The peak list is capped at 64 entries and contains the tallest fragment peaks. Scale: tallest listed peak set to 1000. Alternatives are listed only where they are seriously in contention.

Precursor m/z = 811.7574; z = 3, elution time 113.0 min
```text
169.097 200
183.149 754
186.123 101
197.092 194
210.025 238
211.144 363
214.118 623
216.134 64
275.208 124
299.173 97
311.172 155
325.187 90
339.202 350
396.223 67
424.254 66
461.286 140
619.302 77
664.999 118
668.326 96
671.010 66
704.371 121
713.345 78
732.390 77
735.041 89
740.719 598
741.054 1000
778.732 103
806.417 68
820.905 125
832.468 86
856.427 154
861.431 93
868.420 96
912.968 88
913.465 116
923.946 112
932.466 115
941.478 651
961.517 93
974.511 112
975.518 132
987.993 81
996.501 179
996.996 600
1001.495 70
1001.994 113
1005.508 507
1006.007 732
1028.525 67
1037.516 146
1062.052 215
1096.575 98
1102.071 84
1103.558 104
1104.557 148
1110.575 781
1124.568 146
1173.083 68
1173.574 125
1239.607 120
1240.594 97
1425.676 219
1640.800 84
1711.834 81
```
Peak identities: 183.149 -> internal-PI-CO, 186.123 -> a(2), 197.092 -> b(2)-NH3, 211.144 -> internal-PI, 214.118 -> b(2), 216.134 -> internal-SK, 275.208 -> y(2), 299.173 -> internal-IQG, 311.172 -> b(3), 325.187 -> internal-NPI, 339.202 -> internal-PIQ, 396.223 -> internal-PIQG, 424.254 -> b(4), 461.286 -> y(3), 704.371 -> y(5), 713.345 -> y(10)^2, 740.719 -> y(18)^3, 741.054 -> y(18)^3 iso1, 778.732 -> y(19)^3, 820.905 -> y(12)^2, 832.468 -> y(6), 856.427 -> y(13)^2, 912.968 -> y(14)^2, 913.465 -> b(16)-H2O^2, 932.466 -> y(15)-H2O^2, 941.478 -> y(15)^2, 961.517 -> y(7), 996.501 -> y(16)-H2O^2, 996.996 -> y(16)-NH3^2, 1005.508 -> y(16)^2, 1006.007 -> y(16)^2 iso1, 1062.052 -> y(17)^2, 1102.071 -> y(18)-NH3^2, 1110.575 -> y(18)^2, 1124.568 -> y(8), 1239.607 -> y(9), 1425.676 -> y(10), 1640.800 -> y(12), 1711.834 -> y(13)
Proposed sequence: VNPIQGLASKWDYEKNEWKK, probability 99%
Calculated mass: 2432.2488 Da
Precursor mass error: +0.6 ppm
Observed mass: 2432.250 Da
Order not fixed by the main ion series: S9-K10, N16-E17

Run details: Organisms in this study: Homo sapiens and Mus musculus. Protein cleavage by trypsin. Instrument: Q Exactive.